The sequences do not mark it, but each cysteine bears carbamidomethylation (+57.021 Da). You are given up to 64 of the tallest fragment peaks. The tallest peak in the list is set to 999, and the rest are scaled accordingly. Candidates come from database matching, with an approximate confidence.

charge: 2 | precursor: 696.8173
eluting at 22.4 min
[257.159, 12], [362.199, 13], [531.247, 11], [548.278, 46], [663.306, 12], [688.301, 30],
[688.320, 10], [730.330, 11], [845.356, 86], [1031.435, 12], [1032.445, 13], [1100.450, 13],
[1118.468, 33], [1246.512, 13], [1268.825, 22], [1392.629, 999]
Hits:
1. REDLSEDWSQK	0.99
Molecular formula: C58H89N17O23
Monoisotopic mass: 1391.6317 Da
Intensity explained: 98%
Bonds covered: 5 of 10
Precursor neutral mass: 1391.620 Da
Annotated peaks:
257.159 y2-H2O
362.199 y3
531.247 y4-NH3
548.278 y4
663.306 y5
688.301 parent-NH3++
730.330 b6
845.356 b7
1031.435 b8
1032.445 b8 iso1
1100.450 b9-H2O
1118.468 b9
1246.512 b10
1392.629 parent

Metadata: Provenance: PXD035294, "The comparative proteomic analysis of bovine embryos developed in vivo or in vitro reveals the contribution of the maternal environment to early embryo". Origin (species): Bos taurus. Digestion was done with trypsin. Spectra were acquired on timsTOF.